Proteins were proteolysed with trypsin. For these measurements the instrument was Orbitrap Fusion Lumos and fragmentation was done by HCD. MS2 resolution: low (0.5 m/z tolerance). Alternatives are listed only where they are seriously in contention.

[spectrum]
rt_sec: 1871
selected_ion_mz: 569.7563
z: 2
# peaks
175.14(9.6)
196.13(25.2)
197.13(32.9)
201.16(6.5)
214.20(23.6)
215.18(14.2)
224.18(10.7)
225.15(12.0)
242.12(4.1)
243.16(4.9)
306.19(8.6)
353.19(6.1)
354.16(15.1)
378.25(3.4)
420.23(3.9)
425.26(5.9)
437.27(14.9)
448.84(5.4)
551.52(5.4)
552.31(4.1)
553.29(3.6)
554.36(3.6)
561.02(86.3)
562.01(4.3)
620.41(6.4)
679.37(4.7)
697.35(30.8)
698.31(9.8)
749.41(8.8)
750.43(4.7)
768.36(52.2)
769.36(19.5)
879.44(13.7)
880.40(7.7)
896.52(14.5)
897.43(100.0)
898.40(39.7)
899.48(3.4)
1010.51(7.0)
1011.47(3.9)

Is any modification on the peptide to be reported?
No, none to report.

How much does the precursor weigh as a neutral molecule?
Using (m/z − 1.00728) × 2, the mass is 1137.498 Da.

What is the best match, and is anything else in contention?
1. QIEAEMMMR	very strong

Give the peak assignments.
y1 175.14
a2 214.20
b2-H2O 224.18
b2-NH3 225.15
b2 242.12
y2 306.19
b3-H2O 353.19
b3-NH3 354.16
y3-NH3 420.23
b4-NH3 425.26
y3 437.27
prec-H2O 2+ 561.02
y5-H2O 679.37
y5 697.35
y5 13C 698.31
y6 768.36
y6 13C 769.36
y7-H2O 879.44
y7 897.43
y7 13C 898.40
y8 1010.51
y8 13C 1011.47